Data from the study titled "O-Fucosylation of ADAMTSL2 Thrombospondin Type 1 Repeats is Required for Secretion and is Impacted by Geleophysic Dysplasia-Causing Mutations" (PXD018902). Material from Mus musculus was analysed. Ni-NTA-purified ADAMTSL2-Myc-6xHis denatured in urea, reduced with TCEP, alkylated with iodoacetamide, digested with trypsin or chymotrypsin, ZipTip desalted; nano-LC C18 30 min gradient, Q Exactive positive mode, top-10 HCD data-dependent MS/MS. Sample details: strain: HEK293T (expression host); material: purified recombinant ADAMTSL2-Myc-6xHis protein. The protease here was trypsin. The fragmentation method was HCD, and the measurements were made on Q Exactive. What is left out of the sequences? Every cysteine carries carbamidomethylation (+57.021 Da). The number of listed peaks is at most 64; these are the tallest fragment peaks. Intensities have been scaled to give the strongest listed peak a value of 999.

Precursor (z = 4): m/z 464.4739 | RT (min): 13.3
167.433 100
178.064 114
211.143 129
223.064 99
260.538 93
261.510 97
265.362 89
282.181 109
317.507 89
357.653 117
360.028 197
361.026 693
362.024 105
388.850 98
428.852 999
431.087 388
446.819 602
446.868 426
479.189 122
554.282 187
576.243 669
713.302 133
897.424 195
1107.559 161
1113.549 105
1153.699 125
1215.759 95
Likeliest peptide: CQTETKPLAIHPCGDK [90%]
Modified residues: only the fixed ones
Chemical formula: C77H127N23O26S2
Mass error: -5.3 ppm
Share of listed intensity explained: 25%
Backbone bonds with an ion: 5 of 15
From protein: ADAMTS-like protein 2 (Adamtsl2, Q7TSK7)
Location: 783-798
Organism: Mus musculus
Measured neutral mass: 1853.866 Da
Cleavage: one end was not made by the enzyme
Order not fixed by the main ion series: C1-K6, P7-L8, A9-I10, C13-K16
Interpreted peaks:
y4 479.19
y5 576.24
y6 713.30
y8 897.42
y10 1107.56
y10++ 554.28
int PLA 282.18